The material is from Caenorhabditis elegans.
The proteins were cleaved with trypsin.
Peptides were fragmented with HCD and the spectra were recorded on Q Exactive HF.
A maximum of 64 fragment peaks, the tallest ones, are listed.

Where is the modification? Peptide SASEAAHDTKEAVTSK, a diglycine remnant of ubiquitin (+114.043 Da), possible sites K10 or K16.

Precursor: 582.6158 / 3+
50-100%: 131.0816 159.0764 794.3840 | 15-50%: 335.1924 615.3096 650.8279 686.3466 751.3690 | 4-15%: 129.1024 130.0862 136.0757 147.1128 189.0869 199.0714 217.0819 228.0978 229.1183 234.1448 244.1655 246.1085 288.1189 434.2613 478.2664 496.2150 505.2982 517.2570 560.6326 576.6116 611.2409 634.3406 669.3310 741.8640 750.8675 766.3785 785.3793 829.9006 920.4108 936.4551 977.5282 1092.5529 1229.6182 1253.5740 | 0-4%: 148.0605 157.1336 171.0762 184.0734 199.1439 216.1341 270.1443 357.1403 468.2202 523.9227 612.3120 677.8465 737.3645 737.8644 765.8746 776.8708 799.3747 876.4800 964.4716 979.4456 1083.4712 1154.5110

Site = K10; peptide = SASEAAHDTK[GG]EAVTSK. When tested against y2 at 234.1448, y3 at 335.1924 and y6 at 634.3406, the placement at K10 holds and the placement at K16 does not.

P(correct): 99%
Assignments: 794.38 -> y14²⁺, 131.08 -> a2, 159.08 -> b2, 686.35 -> y12²⁺, 615.31 -> y10²⁺, 335.19 -> y3, 751.37 -> y13²⁺ 13C, 650.83 -> y11²⁺, 129.10 -> y1-H2O, 234.14 -> y2, 750.87 -> y13²⁺, 1092.55 -> y9, 288.12 -> ASE internal, 634.34 -> y6, 505.30 -> y5, 147.11 -> y1, 217.08 -> SE internal, 189.09 -> TS internal, 785.38 -> y14-H2O²⁺, 741.86 -> y13-H2O²⁺, 829.90 -> y15²⁺, 434.26 -> y4, 246.11 -> b3, 576.61 -> precursor-H2O³⁺, 130.09 -> y1-NH3, 1229.62 -> y10, 977.53 -> y8, 228.10 -> b3-H2O, 199.07 -> SE-H2O internal, 876.48 -> y7, 216.13 -> y2-H2O, 357.14 -> b4-H2O, 171.08 -> TS-H2O internal